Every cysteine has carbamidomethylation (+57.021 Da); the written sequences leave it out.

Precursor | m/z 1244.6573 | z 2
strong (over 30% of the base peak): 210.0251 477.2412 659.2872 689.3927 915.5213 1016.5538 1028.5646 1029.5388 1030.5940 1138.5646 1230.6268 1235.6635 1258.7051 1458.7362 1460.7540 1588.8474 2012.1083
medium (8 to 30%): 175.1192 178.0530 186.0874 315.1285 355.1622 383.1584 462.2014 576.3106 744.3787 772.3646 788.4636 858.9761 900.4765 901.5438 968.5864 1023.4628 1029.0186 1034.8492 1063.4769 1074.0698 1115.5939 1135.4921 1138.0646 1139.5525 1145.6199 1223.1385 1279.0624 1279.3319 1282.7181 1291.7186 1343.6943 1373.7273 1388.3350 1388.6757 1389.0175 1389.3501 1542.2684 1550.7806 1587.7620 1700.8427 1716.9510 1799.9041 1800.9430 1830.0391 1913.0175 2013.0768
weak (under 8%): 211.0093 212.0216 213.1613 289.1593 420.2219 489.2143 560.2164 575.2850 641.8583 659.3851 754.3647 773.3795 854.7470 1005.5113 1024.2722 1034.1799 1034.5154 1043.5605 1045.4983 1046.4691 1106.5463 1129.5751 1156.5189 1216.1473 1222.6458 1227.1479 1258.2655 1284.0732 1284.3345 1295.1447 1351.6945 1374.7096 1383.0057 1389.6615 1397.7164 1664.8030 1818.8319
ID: VLEDSDLKKSDIDEIVLVGGSTR, firm, 99%
PTMs: none | Precursor mass error: -2.7 ppm | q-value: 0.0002 | Source protein: Endoplasmic reticulum chaperone BiP (HSPA5, P11021) | Residues: 345-367 | Organism: Homo sapiens | Observed mass: 2487.300 Da
Fragment ions: 175.1192 (y1); 213.1613 (b2); 420.2219 (y4); 477.2412 (y5); 576.3106 (y6); 659.2872 (b6); 689.3927 (y7); 744.3787 (a7); 754.3647 (b7-H2O); 772.3646 (b7); 788.4636 (y8); 858.9761 (y16^2+); 900.4765 (b8); 901.5438 (y9); 915.5213 (y17^2+); 1016.5538 (y19^2+); 1028.5646 (b9); 1030.5940 (y10); 1074.0698 (y20^2+); 1115.5939 (b10); 1129.5751 (y21-H2O^2+); 1138.5646 (y21^2+); 1145.6199 (y11); 1230.6268 (b11); 1235.6635 (prec-H2O^2+); 1258.7051 (y12); 1343.6943 (b12); 1373.7273 (y13); 1458.7362 (b13); 1460.7540 (y14); 1587.7620 (b14); 1588.8474 (y15); 1700.8427 (b15); 1716.9510 (y16); 1799.9041 (b16); 1830.0391 (y17); 1913.0175 (b17); 2012.1083 (b18)

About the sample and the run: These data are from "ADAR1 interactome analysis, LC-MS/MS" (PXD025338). Biological source: Homo sapiens. Experimental condition: strain: HEK-293T; material: cells. Digestion enzyme: trypsin. MS/MS on Q Exactive, fragmentation by HCD.